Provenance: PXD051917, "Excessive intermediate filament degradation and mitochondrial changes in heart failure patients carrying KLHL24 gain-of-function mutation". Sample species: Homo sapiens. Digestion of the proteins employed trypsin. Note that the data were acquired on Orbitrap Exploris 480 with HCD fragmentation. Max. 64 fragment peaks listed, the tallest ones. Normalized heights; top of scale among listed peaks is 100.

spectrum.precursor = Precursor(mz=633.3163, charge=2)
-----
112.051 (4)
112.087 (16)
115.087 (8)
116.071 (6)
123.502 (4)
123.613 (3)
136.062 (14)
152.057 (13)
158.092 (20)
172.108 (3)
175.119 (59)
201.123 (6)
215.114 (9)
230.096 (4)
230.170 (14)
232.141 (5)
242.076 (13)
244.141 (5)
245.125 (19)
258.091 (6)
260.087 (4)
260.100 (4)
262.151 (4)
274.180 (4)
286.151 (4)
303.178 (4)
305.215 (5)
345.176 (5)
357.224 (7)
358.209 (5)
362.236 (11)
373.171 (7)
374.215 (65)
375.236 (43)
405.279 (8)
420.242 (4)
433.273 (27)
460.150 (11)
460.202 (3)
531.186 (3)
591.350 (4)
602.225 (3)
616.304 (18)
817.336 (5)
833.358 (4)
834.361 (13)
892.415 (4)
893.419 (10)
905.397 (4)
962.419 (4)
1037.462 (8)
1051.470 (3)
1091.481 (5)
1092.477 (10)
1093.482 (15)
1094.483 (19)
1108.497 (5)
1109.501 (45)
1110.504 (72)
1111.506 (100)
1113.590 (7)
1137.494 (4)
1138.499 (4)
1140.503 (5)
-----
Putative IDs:
1. [+304.2071]-GAPC[+57.0215]SDAAGR [confident, 99%]
Modified residues: a TMTpro tag on the N-terminus and carbamidomethylation on C4
Elemental formula: C44[13C]7H85N15[15N]2O18S
Error: +2.0 ppm
Matched intensity: 33%
Protein: Di-N-acetylchitobiase (CTBS, Q01459)
Organism: Homo sapiens
Neutral mass: 1264.618 Da
Fragment matches: {"y4": 374.215, "y1": 175.119, "b2": 433.273, "y1-NH3": 158.092, "y5(2+)": 245.125, "imm R-NH3": 112.087, "internal-PC[+57.0215]SD": 460.150, "b1": 362.236, "y2-NH3": 215.114, "a2": 405.279, "whole tag": 305.215, "y2": 232.141, "y3-NH3": 286.151, "y8": 833.358, "b6": 892.415, "y3": 303.178, "internal-PC[+57.0215]SDA": 531.186, "internal-PC[+57.0215]SDAA": 602.225}